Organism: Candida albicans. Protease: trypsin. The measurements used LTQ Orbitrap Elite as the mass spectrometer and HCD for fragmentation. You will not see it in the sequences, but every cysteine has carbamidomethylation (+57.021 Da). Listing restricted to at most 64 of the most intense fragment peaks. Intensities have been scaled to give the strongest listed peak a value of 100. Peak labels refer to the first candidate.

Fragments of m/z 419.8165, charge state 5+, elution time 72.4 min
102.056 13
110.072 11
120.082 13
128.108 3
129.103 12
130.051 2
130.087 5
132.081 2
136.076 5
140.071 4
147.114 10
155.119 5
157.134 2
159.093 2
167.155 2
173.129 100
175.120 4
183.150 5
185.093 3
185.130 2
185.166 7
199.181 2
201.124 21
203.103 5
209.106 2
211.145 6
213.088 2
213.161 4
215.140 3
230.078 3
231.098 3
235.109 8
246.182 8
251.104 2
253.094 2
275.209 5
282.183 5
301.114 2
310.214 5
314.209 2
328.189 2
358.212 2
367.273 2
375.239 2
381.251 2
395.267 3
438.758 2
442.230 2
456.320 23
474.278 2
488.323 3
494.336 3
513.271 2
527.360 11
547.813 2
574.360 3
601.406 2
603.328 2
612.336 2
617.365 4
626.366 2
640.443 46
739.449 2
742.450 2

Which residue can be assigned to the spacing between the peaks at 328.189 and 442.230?
The match is asparagine (N): gap 114.041, residue mass 114.043.

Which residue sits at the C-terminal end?
K (lysine).

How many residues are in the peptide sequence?
18 residues in total.

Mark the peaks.
147.114	y1 +K
275.209	y2 +K
626.366	y5 +VHD
739.449	y6 +L
438.758	y7++ +H
474.278	y8++ +A
547.813	y9++ +F
612.336	y10++ +E
213.161	b2 +VI
328.189	b3 +D
442.230	b4 +N
513.271	b5 +A
129.103	y1-H2O
130.087	y1-NH3
603.328	y10-H2O++
185.166	a2
102.056	Imm-E
110.072	Imm-H
120.082	Imm-F

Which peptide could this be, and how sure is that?
VIDNAETEEFAHLVHDKK [0.99]

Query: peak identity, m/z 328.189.
Peak m/z 328.189 -> b3: the first 3 residues (VID), charge 1+.

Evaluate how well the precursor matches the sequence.
That is an error of +3.8 ppm, since the calculated m/z is 419.8149.

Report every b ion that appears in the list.
b2, b3, b4 and b5.

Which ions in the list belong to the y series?
y1, y2, y5, y6, y7, y8, y9 and y10.